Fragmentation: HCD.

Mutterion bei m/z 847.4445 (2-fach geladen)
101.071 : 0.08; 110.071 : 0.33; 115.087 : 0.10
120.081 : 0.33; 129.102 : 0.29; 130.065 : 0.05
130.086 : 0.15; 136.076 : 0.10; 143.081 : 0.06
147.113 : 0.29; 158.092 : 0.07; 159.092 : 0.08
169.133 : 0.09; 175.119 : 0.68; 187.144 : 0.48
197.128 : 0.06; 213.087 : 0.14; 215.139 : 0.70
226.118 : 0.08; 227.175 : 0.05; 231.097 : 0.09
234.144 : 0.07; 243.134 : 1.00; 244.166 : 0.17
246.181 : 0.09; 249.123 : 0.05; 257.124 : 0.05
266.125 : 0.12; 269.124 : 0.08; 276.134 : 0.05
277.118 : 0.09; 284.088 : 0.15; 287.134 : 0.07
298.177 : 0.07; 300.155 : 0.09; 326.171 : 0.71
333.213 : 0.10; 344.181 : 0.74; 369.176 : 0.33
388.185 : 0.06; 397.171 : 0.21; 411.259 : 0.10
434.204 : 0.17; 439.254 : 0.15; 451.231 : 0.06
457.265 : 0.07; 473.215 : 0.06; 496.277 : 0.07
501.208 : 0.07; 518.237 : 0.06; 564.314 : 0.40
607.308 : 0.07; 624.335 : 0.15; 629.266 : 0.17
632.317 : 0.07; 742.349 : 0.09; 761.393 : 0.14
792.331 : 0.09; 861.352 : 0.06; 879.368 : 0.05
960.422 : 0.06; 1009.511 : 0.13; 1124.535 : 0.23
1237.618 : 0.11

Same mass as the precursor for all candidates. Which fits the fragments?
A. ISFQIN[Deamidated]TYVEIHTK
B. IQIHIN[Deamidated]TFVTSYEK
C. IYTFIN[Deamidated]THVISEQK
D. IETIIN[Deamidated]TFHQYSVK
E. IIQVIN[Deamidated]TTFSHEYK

D = IETIIN[Deamidated]TFHQYSVK. Ion types: b and y; matched: 1 for A, 1 for B, 1 for C, 12 for D and 2 for E.

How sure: high, 99%
Assignments: 147.113 y1, 246.181 y2, 333.213 y3, 496.277 y4, 624.335 y5, 761.393 y6, 1009.511 y8, 1124.535 y9, 1237.618 y10, 243.134 b2, 344.181 b3, 457.265 b4, 129.102 y1-H2O, 130.086 y1-NH3, 607.308 y5-NH3, 326.171 b3-H2O, 439.254 b4-H2O, 215.139 a2, 213.087 internal ET-H2O, 227.175 internal II, 231.097 internal ET, 249.123 internal TF, 266.125 internal HQ, 501.208 internal N[Deamidated]TFH, 101.071 immonium Q, 110.071 immonium H, 120.081 immonium F, 136.076 immonium Y